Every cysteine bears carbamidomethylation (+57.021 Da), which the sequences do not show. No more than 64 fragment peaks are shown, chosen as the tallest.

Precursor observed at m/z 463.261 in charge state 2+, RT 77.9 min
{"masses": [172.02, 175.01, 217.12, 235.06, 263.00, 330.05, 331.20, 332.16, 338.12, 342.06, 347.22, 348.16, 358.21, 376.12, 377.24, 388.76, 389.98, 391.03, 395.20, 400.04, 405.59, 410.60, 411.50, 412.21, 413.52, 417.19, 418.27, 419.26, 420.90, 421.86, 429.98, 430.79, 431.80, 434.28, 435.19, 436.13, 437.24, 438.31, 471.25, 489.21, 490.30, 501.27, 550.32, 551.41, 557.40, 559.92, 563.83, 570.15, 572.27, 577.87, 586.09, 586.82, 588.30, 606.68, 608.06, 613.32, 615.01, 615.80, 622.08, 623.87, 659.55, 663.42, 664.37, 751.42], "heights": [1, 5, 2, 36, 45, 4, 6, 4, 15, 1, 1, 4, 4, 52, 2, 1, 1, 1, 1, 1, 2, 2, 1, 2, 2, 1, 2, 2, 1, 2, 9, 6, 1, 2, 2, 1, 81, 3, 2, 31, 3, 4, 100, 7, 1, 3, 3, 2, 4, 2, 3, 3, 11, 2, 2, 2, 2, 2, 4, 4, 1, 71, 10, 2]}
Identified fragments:
175.01 → y1
338.12 → y2
437.24 → y3
550.32 → y4
663.42 → y5
263.00 → b2
376.12 → b3
489.21 → b4
588.30 → b5
751.42 → b6
358.21 → b3-H2O
235.06 → a2
348.16 → a3
377.24 → b3 isotope
438.31 → y3 isotope
490.30 → b4 isotope
551.41 → y4 isotope
664.37 → y5 isotope
Suggested sequence: DFLIVYR
Est. probability: 99%
Modified residues: none
Elemental formula: C45H68N10O11
Matched intensity: 81%
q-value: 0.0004
Protein match: Lon protease (lon, Q600B5)
Position in protein: 52-58
Neutral mass: 924.507 Da

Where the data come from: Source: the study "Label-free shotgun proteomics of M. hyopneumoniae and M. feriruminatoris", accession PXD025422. Organisms in this study: Mesomycoplasma hyopneumoniae 232 and Mycoplasma feriruminatoris. Experimental condition: strain: 232; material: cells; medium: Hayflick medium without glucose with 0.5% sodium pyruvate; time: 48 h growth. enzyme=trypsin. The mass spectrometer used was LTQ Orbitrap Velos, with CID as the fragmentation method. Expect fragment mass errors of up to 0.5 m/z.